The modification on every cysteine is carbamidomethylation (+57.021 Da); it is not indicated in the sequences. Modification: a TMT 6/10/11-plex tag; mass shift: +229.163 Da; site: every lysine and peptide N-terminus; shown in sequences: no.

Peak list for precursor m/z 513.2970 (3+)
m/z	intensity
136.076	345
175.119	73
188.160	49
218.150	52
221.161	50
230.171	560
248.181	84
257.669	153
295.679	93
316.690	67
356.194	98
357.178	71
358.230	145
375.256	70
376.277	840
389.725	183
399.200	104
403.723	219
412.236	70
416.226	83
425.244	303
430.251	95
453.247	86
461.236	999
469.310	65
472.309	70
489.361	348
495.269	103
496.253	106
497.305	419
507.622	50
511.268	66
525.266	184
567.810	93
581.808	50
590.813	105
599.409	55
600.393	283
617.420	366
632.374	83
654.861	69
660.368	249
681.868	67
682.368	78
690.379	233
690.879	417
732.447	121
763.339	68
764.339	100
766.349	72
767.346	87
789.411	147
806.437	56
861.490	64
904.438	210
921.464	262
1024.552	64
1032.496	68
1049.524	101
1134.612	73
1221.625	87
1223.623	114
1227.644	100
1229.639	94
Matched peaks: 376.28 (y1+) | 489.36 (y2+) | 617.42 (y3+) | 732.45 (y4+) | 861.49 (y5+) | 1024.55 (y6+) | 358.23 (b1+) | 257.67 (b2++) | 806.44 (b4+) | 403.72 (b4++) | 921.46 (b5+) | 461.24 (b5++) | 1049.52 (b6+) | 525.27 (b6++) | 581.81 (b7++) | 599.41 (y3-H2O+) | 600.39 (y3-NH3+) | 497.31 (b2-NH3+) | 660.37 (b3-NH3+) | 789.41 (b4-NH3+) | 904.44 (b5-NH3+) | 1032.50 (b6-NH3+) | 507.62 (prec-NH3+++) | 357.18 (DQL internal) | 136.08 (imm(Y)) | 230.17 (tag ion)
Plausible peptides: {"QRYEDQLK": 0.99}
PTMs: only the fixed ones
Chemical formula: C62[13C]8H114N16[15N]2O20
Mass error: +1.7 ppm
Intensity explained: 62%
Source protein: ATPase family AAA domain-containing protein 3A (Atad3a, Q925I1)
Position in protein: 138-145
Observed mass: 1536.869 Da

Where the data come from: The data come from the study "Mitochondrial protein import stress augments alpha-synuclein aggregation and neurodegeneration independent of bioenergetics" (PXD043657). The sample comes from Mus musculus. Triton X-100 insoluble spinal cord fraction, EasyPep trypsin/Lys-C digestion, TMT labelling, pooled, high-pH reversed-phase fractionation into 8 fractions, 135 min nanoLC gradient, Orbitrap Fusion Lumos, MS2 at 50k resolution. Conditions of this sample: material: spinal cord, Triton X-100 insoluble fraction; extract: 0.5% Triton X-100 insoluble fraction. Proteins were digested with trypsin. MS used: Orbitrap Fusion Lumos.